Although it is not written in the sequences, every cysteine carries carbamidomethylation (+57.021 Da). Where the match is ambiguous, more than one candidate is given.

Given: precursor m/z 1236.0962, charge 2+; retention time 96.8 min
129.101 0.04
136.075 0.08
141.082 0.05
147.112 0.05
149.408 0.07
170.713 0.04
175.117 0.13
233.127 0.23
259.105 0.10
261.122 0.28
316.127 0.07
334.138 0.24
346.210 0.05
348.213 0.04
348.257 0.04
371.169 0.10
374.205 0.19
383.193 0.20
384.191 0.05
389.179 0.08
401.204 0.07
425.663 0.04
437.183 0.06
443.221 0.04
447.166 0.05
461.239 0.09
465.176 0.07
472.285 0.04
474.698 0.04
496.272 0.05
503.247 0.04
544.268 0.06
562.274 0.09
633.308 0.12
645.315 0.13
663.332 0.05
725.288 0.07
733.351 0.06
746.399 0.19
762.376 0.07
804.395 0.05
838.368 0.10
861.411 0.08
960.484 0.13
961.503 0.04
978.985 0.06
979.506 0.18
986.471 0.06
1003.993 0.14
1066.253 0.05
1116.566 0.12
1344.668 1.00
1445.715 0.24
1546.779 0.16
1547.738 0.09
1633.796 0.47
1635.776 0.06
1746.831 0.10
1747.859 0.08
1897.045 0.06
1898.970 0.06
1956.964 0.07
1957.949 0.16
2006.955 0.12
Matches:
1. EFGMPYISTTPMGVVDIANCIR: 99%
Elemental formula: C108H171N27O33S3
Monoisotopic mass: 2470.1695 Da
Protein match: Light-independent protochlorophyllide reductase subunit B (chlB, A0A2Z6DT28)
Residues: 236-257
Organism: Marchantia polymorpha
Precursor neutral mass: 2470.178 Da
Residues whose order the peaks leave open: E1-G3, P5-Y6, P11-M12, G13-V14, N19-I21
Assignments:
* 1344.668 = y12
* 1633.796 = y15
* 261.122 = internal-PY
* 334.138 = b3
* 1445.715 = y13
* 233.127 = internal-PY-CO
* 746.399 = y6
* 374.205 = internal-PYI
* 1546.779 = y14
* 1003.993 = y18++
* 175.117 = y1
* 960.484 = y8
* 633.308 = y5
* 1116.566 = y10
* 2006.955 = y18
* 838.368 = b7
* 259.105 = b2-H2O
* 461.239 = internal-PYIS
* 562.274 = y4
* 861.411 = y7
* 136.075 = imm Y
* 465.176 = b4
* 725.288 = b6
* 316.127 = b3-H2O
* 437.183 = a4
* 447.166 = b4-H2O
* 663.332 = internal-PYISTT

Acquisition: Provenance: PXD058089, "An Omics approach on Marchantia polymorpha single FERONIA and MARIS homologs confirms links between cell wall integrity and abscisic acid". The sample was taken from Marchantia polymorpha. Sample details: run type: fraction series; material: thallus with rhizoids; pooled conditions: Tak-1, Tak-2, Mpfer-1, Mpmri-1; extract: strong cation exchange fractionation; fraction: SCX fraction 7. Proteins were cut into peptides with trypsin. Instrument used: Q Exactive Plus. Fragmentation used: HCD.